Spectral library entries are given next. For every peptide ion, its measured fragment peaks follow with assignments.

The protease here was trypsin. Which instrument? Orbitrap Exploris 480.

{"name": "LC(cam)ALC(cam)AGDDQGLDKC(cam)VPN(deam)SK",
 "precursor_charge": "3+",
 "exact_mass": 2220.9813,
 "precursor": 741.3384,
 "peakList": [[723.39, 100], [345.16, 96, "b3"], [446.22, 94, "y4"], [131.12, 88], [274.12, 88, "b2"], [724.37, 73], [234.14, 73, "y2"], [175.12, 69], [254.15, 62], [626.36, 53], [882.88, 45, "y16²⁺"], [133.04, 41, "imm C(cam)"], [129.10, 41, "y1-H2O"], [232.07, 34], [110.07, 32], [454.19, 32], [183.11, 30], [204.08, 29], [445.24, 29], [341.11, 29], [246.13, 28, "a2"], [157.13, 27], [802.86, 25, "y15²⁺"], [767.34, 24, "y14²⁺"], [257.09, 24], [713.40, 22], [974.94, 21, "y18²⁺"], [1118.56, 20, "y10"], [147.11, 18, "y1"], [939.42, 18, "y17²⁺"], [515.33, 17], [136.08, 16], [271.18, 16], [948.45, 15, "y8"], [226.12, 15], [595.34, 15], [498.30, 15], [235.12, 15], [654.35, 14], [1533.69, 14, "y14"], [428.21, 14, "y4-H2O"], [833.42, 13, "y7"], [874.37, 13, "y16-NH3²⁺"], [244.09, 12, "int AGD"], [634.85, 12], [684.38, 12], [481.28, 12], [1319.54, 11], [539.28, 11], [330.19, 11], [705.32, 11, "y6"], [130.09, 11, "y1-NH3"], [216.13, 11, "y2-H2O"], [426.20, 10], [158.09, 10], [869.41, 10], [120.08, 10], [112.09, 10], [604.36, 10], [359.12, 9, "int DDQ"], [1229.57, 9, "y11-NH3"], [679.39, 9], [141.07, 9], [472.20, 9]]}
Confidence: 90%

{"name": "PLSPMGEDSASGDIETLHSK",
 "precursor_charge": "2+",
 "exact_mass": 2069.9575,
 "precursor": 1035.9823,
 "peakList": [[887.40, 100, "y17²⁺"], [298.17, 60, "b3"], [930.92, 52, "y18²⁺"], [211.14, 52, "b2"], [371.20, 52, "y3"], [183.15, 50, "a2"], [1545.69, 46, "y15"], [110.07, 42, "imm H"], [1086.54, 42, "y10"], [1244.60, 40, "y12"], [1773.80, 39, "y17"], [1359.63, 37, "y13"], [999.49, 30, "y9"], [129.10, 26, "y1-H2O"], [921.90, 24, "y18-H2O²⁺"], [827.48, 24, "y7"], [878.40, 24, "y17-H2O²⁺"], [530.19, 22, "int PMGED"], [1026.98, 21, "parent-H2O²⁺"], [1157.57, 21, "y11"], [585.33, 20, "y5"], [171.08, 20], [714.38, 19, "y6"], [415.16, 19, "int PMGE"], [120.08, 18], [229.10, 16, "int PM"], [201.11, 14, "int PM-CO"], [234.14, 14, "y2"], [138.06, 14], [185.09, 14, "int SP"], [484.29, 14, "y4"], [942.46, 14], [922.43, 13], [155.08, 13], [1488.69, 13, "y14"], [127.09, 13], [1676.73, 13, "y16"], [104.05, 13, "imm M"], [204.09, 13], [712.33, 13, "b7"], [157.10, 12, "int SP-CO"], [226.24, 11], [175.12, 11], [617.22, 11, "int PMGEDS"], [136.07, 11], [1860.81, 11, "y18"], [126.05, 10], [570.30, 10], [153.10, 10], [225.10, 10, "int HS"], [226.12, 9], [1226.61, 9, "y12-H2O"], [201.13, 9], [992.50, 9], [940.43, 9], [947.33, 8], [1755.77, 8, "y17-H2O"], [1861.87, 8], [502.20, 8], [773.34, 8, "y15²⁺"], [1011.47, 8], [484.74, 8], [838.88, 8, "y16²⁺"], [373.15, 8, "int SPMG"]]}
Confidence: 99%

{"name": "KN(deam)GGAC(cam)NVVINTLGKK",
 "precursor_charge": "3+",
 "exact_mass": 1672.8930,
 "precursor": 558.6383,
 "peakList": [[120.08, 100], [773.49, 64, "y7"], [703.28, 53, "b7"], [129.10, 50, "y1-H2O"], [267.15, 42], [872.56, 40, "y8"], [821.42, 38], [802.35, 37, "b8"], [660.40, 34, "y6"], [147.11, 17, "y1"], [901.42, 17, "b9"], [589.24, 16, "b6"], [968.49, 16], [429.21, 15, "b5"], [379.17, 15], [332.23, 14, "y3"], [387.68, 13], [186.12, 12, "int GK"], [686.25, 12, "b7-NH3"], [546.36, 11, "y5"], [268.16, 10], [445.31, 9, "y4"], [130.09, 9, "y1-NH3"], [187.14, 8, "int TL-CO"], [731.38, 8], [289.14, 8], [352.15, 8, "b7²⁺"], [175.12, 8], [133.04, 7, "imm C(cam)"], [329.18, 7, "int INT"], [110.07, 7], [306.64, 7], [401.68, 7, "b8²⁺"], [604.28, 6], [785.31, 6], [531.33, 6], [116.02, 6], [295.14, 6], [674.83, 6], [756.47, 6], [275.21, 6, "y2"], [675.31, 5], [136.08, 5], [185.17, 5], [498.23, 5], [484.75, 5], [643.37, 5, "y6-NH3"], [446.23, 5], [228.13, 5, "int IN"], [295.12, 5, "b6²⁺"], [216.10, 5, "int NT"], [169.10, 4], [275.08, 4, "int C(cam)N"], [774.35, 4], [719.39, 4], [804.37, 4], [215.14, 4, "int TL"], [226.26, 4], [284.13, 4], [244.17, 4], [173.13, 4], [884.39, 4, "b9-NH3"], [855.54, 4, "y8-NH3"], [541.30, 4]]}
Confidence: 95%